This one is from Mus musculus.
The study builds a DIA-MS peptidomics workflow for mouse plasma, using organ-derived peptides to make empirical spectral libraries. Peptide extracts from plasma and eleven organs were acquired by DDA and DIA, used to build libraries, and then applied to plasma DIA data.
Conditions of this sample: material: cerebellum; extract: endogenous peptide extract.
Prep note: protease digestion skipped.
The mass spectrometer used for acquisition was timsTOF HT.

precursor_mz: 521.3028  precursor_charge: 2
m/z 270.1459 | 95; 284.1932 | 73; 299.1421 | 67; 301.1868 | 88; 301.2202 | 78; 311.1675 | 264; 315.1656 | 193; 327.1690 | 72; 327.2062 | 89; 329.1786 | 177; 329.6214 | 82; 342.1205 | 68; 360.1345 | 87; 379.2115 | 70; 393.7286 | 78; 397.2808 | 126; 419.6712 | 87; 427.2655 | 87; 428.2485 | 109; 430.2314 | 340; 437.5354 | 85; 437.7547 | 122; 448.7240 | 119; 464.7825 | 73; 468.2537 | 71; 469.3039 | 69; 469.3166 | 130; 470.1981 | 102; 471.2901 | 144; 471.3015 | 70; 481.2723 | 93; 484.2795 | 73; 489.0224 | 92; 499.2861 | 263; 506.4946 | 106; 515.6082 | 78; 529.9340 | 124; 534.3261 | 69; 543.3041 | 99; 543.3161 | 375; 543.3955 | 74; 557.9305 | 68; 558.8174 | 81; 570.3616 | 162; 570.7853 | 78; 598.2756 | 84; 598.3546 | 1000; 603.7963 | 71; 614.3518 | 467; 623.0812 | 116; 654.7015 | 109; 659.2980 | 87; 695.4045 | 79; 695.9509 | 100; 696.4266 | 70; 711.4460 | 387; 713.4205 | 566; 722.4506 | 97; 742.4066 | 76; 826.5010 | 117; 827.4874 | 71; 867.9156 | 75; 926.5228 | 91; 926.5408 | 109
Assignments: {"713.4205": "y7", "614.3518": "y6", "543.3161": "y5", "430.2314": "y4", "311.1675": "b3-H2O", "499.2861": "b5", "315.1656": "int(KGE)", "329.1786": "b3", "471.2901": "a5", "397.2808": "int(LVAL)", "826.5010": "y8", "428.2485": "b4", "722.4506": "b7-H2O", "481.2723": "b5-H2O", "926.5228": "b9", "301.1868": "a3", "695.4045": "y7-H2O"}
Rank 1: NTLVALKGEP
Certainty: 99%
Modifications: none; Molecular formula: C46H80N12O15; Monoisotopic mass: 1040.5866 Da; Precursor error: +4.3 ppm; Explained intensity: 40%; Source protein: Sorting nexin-32 (Snx32, Q80ZJ7); Taxon: Mus musculus; Observed mass: 1040.591 Da; Residues whose order the peaks leave open: N1-T2, K7-E9